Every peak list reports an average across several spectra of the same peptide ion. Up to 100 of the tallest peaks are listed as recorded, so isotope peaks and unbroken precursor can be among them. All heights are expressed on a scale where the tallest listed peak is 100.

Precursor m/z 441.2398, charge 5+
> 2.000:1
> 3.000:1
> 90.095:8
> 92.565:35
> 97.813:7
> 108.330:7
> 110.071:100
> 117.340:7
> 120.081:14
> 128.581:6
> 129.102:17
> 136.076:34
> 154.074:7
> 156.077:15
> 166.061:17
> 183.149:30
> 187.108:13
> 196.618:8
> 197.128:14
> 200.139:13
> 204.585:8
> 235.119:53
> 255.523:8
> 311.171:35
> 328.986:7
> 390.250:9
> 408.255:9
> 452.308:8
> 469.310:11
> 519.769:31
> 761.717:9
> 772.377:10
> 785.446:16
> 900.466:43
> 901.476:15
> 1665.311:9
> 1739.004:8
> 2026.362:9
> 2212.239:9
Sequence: ITNITDVTPIPHN[Deamidated]GCRPPKK
Reliability: low, 60%
Could also be: -
Ion assignments: H immonium 110.071, y1-H2O 129.102, b2-H2O 197.128, b3-H2O 311.171, y4 469.310, y7 785.446, y8 900.466, y8 isotope 901.476

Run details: Sample from Escherichia coli. Frag. method: HCD.